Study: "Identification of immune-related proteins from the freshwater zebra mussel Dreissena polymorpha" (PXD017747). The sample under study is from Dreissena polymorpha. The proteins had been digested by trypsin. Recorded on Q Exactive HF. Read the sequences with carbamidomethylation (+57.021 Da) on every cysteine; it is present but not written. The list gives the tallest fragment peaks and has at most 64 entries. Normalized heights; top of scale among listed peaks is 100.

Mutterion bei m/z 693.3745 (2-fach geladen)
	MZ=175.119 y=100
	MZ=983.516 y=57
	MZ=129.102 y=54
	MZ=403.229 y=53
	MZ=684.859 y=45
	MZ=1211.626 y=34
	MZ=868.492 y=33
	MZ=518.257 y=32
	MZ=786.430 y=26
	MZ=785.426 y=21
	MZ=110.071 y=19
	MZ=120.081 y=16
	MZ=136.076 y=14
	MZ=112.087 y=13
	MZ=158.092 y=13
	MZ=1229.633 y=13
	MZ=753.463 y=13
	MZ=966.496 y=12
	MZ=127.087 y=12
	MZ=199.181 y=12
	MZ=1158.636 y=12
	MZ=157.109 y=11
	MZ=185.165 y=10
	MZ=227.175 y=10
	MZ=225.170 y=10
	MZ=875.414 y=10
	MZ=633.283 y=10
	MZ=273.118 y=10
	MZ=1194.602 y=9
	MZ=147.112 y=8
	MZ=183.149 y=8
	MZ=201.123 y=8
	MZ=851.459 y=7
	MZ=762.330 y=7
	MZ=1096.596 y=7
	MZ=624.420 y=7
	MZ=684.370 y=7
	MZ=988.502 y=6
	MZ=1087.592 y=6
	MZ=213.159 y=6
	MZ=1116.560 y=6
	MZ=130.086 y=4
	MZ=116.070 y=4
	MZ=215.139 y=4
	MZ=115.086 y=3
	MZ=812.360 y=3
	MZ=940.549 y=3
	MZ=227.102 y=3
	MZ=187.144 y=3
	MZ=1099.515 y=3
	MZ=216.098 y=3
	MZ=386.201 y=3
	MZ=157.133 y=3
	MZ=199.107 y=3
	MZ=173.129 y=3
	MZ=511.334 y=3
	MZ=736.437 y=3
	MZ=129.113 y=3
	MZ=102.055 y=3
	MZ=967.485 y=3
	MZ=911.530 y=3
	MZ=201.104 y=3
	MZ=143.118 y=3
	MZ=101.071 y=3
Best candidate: RIQLLEDDLDR (almost certain)
PTMs: none
Monoisotopic mass: 1384.7310 Da
Mass error: +2.5 ppm
Bonds covered: 10 of 10
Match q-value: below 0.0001
Protein: Tropomyosin (DPMN_114642, A0A9D4QRY0)
Protein positions: 91-101
Organism: Dreissena polymorpha
Neutral mass: 1384.734 Da
Peak annotations: Imm-Q = 101.071; Imm-E = 102.055; Imm-R-NH3 = 112.087; a_1 = 129.113; y_1-H2O = 157.109; y_1-NH3 = 158.092; y_1 = 175.119; internal-LL-CO = 199.181; internal-LL = 227.175; y_2-NH3 = 273.118; y_3-NH3 = 386.201; y_3 = 403.229; b_4 = 511.334; y_4 = 518.257; b_5 = 624.420; y_5 = 633.283; p-H2O++ = 684.370; p-NH3++ = 684.859; b_6-NH3 = 736.437; b_6 = 753.463; y_6 = 762.330; b_7-NH3 = 851.459; b_7 = 868.492; y_7 = 875.414; b_8-NH3 = 966.496; b_8 = 983.516; y_8 = 988.502; b_9 = 1096.596; y_9-NH3 = 1099.515; y_9 = 1116.560; b_10-NH3 = 1194.602; b_10 = 1211.626; y_10 = 1229.633